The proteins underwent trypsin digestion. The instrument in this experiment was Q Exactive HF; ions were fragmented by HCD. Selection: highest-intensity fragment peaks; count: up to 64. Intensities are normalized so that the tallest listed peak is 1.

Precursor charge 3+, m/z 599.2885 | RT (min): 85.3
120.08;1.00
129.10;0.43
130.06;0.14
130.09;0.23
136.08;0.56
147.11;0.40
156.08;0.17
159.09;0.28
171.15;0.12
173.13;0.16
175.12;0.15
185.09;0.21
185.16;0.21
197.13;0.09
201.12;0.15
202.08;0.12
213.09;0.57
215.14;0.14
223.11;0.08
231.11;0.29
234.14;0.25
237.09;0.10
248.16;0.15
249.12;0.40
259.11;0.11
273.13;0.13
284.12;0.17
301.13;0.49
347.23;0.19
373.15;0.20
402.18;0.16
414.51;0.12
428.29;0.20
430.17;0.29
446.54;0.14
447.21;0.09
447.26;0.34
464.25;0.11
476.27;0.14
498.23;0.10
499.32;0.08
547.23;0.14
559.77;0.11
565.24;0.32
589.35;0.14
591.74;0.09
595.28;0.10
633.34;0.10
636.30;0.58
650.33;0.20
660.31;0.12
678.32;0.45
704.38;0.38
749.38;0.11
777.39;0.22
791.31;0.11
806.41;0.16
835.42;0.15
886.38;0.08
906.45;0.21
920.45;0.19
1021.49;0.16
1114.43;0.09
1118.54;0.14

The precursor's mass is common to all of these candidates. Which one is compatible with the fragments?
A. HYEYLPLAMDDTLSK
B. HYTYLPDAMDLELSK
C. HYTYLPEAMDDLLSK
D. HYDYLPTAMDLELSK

B.

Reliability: 99%
Assigned peaks: y1-H2O (129.10) | y1-NH3 (130.09) | Y immonium (136.08) | y1 (147.11) | y2 (234.14) | a2 (273.13) | int PDA (284.12) | b2 (301.13) | y3 (347.23) | b3 (402.18) | y4 (476.27) | b4-H2O (547.23) | y10²⁺ (559.77) | b4 (565.24) | y5 (589.35) | a5 (650.33) | b5-H2O (660.31) | b5 (678.32) | y6 (704.38) | y7 (835.42) | y8 (906.45) | y9 (1021.49) | y10 (1118.54)